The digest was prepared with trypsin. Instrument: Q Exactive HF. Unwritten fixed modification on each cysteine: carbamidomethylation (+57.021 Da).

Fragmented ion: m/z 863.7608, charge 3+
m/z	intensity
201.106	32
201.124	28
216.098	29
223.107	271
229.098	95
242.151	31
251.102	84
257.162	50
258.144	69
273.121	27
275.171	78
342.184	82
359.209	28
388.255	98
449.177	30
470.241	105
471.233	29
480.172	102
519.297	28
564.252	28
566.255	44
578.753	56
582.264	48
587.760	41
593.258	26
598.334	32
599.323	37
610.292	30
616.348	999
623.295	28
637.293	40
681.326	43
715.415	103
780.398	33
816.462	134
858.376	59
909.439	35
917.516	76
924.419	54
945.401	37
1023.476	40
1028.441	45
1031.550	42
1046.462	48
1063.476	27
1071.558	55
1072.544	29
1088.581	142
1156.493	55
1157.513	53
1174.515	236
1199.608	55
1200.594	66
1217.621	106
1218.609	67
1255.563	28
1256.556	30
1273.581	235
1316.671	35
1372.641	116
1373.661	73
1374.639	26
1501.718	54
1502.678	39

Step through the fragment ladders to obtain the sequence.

The neutral mass is 2588.261 Da for the 3+ precursor at m/z 863.7608.

The y-ion series, read from the C-terminus, with a start of 19.018 (water plus a proton):
y2 275.171: +256.153 = possibly K + Q (order not shown)
y3 388.255: +113.084 = L/I
y4 519.297: +131.042 = M
y5 616.348: +97.051 = P
y6 715.415: +99.067 = V
y7 816.462: +101.047 = T
y8 917.516: +101.054 = T
y9 1031.550: +114.034 = N
y10 1088.581: +57.031 = G
y11 1217.621: +129.040 = maybe E
y12 1316.671: +99.050 = V
Last y -> MH+ (whole peptide): 1272.60 = a gap, not read here

b series, N-terminal residue first, counted from a proton (1.007):
b2 251.102: +250.095 = possibly S + Y (order not shown)
b4 480.172: +229.070 = possibly D + N (order not shown)
b5 593.258: +113.086 = L/I
b(n) 858.376: +265.118 = possibly H + Q (order not shown)
b(n) 945.401: +87.025 = S
b(n) 1046.462: +101.061 = T
b(n) 1174.515: +128.053 = Q
b(n) 1273.581: +99.066 = V
b(n) 1372.641: +99.060 = V

Partial sequence: [250.095 Da][229.070 Da]L[265.118 Da]STQVV[129.040 Da]GNTTVPML[256.153 Da]. L = Leu or Ile.

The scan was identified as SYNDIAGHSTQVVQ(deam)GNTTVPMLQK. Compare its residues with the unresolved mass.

The gap of 250.095 is SY, calculated 250.095.
The gap of 229.070 is ND, calculated 229.070.
The gap of 265.118 is AGH, calculated 265.117.
The gap of 129.040 is Q(deam), calculated 129.043.
The gap of 256.153 is QK, calculated 256.154.
Its calculated mass is 2588.254 Da, and the precursor gives 2588.261.

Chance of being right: 0.95
Peak labels: y2 (275.171); y3 (388.255); y4 (519.297); y5 (616.348); y6 (715.415); y7 (816.462); y8 (917.516); y9 (1031.550); y10 (1088.581); y11 (1217.621); y12 (1316.671); b2 (251.102); b4 (480.172); b5 (593.258); b8 (858.376); b9 (945.401); b10 (1046.462); b11 (1174.515); b11(2+) (587.760); b12 (1273.581); b12(2+) (637.293); b13 (1372.641); b14 (1501.718); y2-H2O (257.162); y2-NH3 (258.144); y5-NH3 (599.323); y10-NH3 (1071.558); y11-H2O (1199.608); y11-NH3 (1200.594); b10-H2O (1028.441); b11-H2O (1156.493); b11-H2O(2+) (578.753); b12-H2O (1255.563); b12-NH3 (1256.556); a2 (223.107); int PM-CO (201.106); int TV (201.124); int NT (216.098); int PM (229.098); int LQ (242.151); int GNT (273.121); int PML (342.184); int PMLQ (470.241)